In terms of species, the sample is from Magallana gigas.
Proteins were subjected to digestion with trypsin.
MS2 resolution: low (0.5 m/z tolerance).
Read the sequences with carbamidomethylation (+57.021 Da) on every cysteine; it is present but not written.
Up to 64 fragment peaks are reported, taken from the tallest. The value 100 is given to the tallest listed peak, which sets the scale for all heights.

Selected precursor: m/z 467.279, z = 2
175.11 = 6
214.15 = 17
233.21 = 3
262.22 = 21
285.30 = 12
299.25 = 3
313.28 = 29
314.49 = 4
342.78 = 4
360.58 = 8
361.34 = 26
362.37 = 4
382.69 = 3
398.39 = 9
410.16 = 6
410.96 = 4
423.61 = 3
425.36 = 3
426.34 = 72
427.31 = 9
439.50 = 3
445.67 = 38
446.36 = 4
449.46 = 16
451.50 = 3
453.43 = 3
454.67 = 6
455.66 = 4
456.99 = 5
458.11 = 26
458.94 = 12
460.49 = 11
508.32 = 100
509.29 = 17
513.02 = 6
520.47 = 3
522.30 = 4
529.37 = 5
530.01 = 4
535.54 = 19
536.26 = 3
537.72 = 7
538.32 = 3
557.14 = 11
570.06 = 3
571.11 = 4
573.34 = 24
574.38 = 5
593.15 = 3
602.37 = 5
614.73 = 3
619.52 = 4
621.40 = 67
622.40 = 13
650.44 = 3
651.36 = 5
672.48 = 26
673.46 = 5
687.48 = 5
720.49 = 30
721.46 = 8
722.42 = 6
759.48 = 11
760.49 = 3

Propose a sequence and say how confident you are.
GGVVLFVSR - 99%

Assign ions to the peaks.
508.32: y4 | 426.34: b5 | 621.40: y5 | 720.49: y6 | 313.28: b4 | 361.34: y3 | 672.48: b7 | 573.34: b6 | 262.22: y2 | 509.29: y4 isotope | 214.15: b3 | 622.40: y5 isotope | 759.48: b8 | 427.31: b5 isotope | 721.46: y6 isotope | 175.11: y1 | 574.38: b6 isotope | 673.46: b7 isotope | 362.37: y3 isotope | 760.49: b8 isotope

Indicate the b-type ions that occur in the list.
b3, b4, b5, b6, b7 and b8.

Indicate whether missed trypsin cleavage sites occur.
None.

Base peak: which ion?
The peak at m/z 508.32 is assigned to y4, which represents the last 4 residues (FVSR), charge 1+.